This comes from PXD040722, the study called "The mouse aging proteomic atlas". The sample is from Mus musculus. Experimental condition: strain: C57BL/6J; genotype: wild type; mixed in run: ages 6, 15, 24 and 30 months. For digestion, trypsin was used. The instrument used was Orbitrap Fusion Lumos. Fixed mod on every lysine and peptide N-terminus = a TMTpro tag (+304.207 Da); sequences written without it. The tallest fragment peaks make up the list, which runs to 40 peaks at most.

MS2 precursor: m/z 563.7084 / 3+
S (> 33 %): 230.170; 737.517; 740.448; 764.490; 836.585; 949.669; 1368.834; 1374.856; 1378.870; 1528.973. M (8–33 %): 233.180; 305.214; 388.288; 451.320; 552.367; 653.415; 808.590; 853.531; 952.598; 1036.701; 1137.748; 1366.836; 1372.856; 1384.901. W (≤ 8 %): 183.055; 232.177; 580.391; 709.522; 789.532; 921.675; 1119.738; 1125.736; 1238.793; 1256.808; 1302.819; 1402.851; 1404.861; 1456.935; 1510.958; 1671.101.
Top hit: KVISTTK 75%; alternatively KVLSTTK 20%
Leucine and isoleucine cannot be told apart here.
Observed mass: 1688.103 Da
Peak annotations (best match): 305.214 [whole tag] | 451.320 [y1] | 552.367 [y2] | 653.415 [y3] | 709.522 [a1] | 737.517 [b1] | 740.448 [y4] | 808.590 [a2] | 836.585 [b2] | 853.531 [y5] | 921.675 [a3] | 949.669 [b3] | 952.598 [y6] | 1036.701 [b4] | 1119.738 [b5-H2O] | 1137.748 [b5] | 1238.793 [b6]